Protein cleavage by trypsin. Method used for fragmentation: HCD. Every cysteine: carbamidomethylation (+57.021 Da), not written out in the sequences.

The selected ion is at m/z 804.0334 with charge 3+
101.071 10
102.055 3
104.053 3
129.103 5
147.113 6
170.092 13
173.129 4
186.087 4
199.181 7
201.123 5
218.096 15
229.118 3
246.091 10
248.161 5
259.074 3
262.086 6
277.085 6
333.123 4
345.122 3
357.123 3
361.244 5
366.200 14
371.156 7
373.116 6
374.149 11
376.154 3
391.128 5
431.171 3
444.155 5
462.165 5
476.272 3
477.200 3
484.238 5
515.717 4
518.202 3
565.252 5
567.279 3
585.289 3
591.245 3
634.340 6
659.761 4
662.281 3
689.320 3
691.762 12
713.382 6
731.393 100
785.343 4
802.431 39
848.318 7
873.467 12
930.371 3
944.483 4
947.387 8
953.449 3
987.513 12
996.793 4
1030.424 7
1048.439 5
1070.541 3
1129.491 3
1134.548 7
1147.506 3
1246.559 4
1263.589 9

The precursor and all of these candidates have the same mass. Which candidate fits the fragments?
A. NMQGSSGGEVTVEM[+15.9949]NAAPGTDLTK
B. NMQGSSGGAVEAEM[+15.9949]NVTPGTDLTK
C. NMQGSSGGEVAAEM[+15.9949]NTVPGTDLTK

Answer: A
Count the b and y ions that match: 20 for A, 11 for B and 13 for C.

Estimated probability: 99%
Marked peaks:
- 731.393: y7
- 802.431: y8
- 218.096: a2
- 366.200: y7^2
- 873.467: y9
- 987.513: y10
- 374.149: b3
- 101.071: Q immonium
- 246.091: b2
- 1263.589: y12
- 947.387: b10
- 848.318: b9
- 1134.548: y11
- 1030.424: b11-H2O
- 371.156: int. PGTD
- 262.086: int. M[+15.9949]N
- 713.382: y7-H2O
- 147.113: y1
- 634.340: y6
- 277.085: int. EM[+15.9949]
- 373.116: int. EM[+15.9949]N-H2O
- 129.103: y1-H2O
- 391.128: int. EM[+15.9949]N
- 1048.439: b11
- 201.123: int. VT
- 361.244: y3
- 248.161: y2
- 462.165: int. EM[+15.9949]NA
- 484.238: int. PGTDL
- 1246.559: y12-NH3
- 173.129: int. VT-CO
- 186.087: int. QG
- 333.123: int. M[+15.9949]NA
- 259.074: int. EM[+15.9949]-H2O
- 585.289: int. PGTDLT
- 476.272: y4
- 376.154: int. VEM[+15.9949]
- 518.202: b5
- 431.171: b4
- 102.055: E immonium
- 229.118: int. EV
- 104.053: M immonium
- 357.123: b3-NH3
- 1147.506: b12
- 1129.491: b12-H2O
- 477.200: int. TVEM[+15.9949]
- 1070.541: y11-CH4SO